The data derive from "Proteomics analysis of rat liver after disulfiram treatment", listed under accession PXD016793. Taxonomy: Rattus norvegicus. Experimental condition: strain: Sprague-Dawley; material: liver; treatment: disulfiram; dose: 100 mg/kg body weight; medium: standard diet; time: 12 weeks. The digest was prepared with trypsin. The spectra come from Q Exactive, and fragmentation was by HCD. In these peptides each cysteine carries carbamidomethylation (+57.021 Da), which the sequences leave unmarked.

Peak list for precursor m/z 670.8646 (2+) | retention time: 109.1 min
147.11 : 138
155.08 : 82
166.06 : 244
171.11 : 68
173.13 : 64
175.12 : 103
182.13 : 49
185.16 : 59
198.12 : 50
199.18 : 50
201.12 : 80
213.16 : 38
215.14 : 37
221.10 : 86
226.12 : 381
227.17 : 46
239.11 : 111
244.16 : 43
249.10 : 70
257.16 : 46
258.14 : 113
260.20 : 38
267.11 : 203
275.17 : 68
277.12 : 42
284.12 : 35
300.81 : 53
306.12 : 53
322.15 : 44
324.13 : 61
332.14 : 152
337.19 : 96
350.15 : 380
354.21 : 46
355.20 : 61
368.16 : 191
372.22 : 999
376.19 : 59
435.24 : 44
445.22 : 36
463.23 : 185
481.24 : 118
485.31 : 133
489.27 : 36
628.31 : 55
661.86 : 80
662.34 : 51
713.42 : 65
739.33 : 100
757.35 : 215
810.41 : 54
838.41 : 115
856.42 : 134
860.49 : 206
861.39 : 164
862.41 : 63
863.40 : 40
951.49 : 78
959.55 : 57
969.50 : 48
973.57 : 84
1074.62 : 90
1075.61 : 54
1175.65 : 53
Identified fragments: y1 +K 147.11, y2 +Q 275.17, y3 +P 372.22, y4 +L 485.31, y6 +EV 713.42, y7 +F 860.49, y8 +I 973.57, y9 +T 1074.62, y10 +T 1175.65, b1 +[Formyl]-H 166.06, b2 +T 267.11, b3 +T 368.16, b4 +I 481.24, b5 +F 628.31, b6 +E 757.35, b7 +V 856.42, b8 +L 969.50, y2-H2O 257.16, y2-NH3 258.14, y3-H2O 354.21, y3-NH3 355.20, b2-H2O 249.10, b3-H2O 350.15, b4-H2O 463.23, b6-H2O 739.33, b7-H2O 838.41, b8-H2O 951.49, a2 239.11, p-H2O^2 661.86, int(VL-CO) 185.16, int(PQ-CO) 198.12, int(VL) 213.16, int(TI) 215.14, int(PQ) 226.12, int(FE) 277.12, int(FEV) 376.19, int(IFEV) 489.27
Putative IDs:
#1 [Formyl]-HTTIFEVLPQK	0.90
Modified residues: formylation on the N-terminus; Theoretical neutral mass: 1339.7136 Da; Explained intensity: 74%; Backbone bonds with an ion: 10 of 10; Observed mass: 1339.715 Da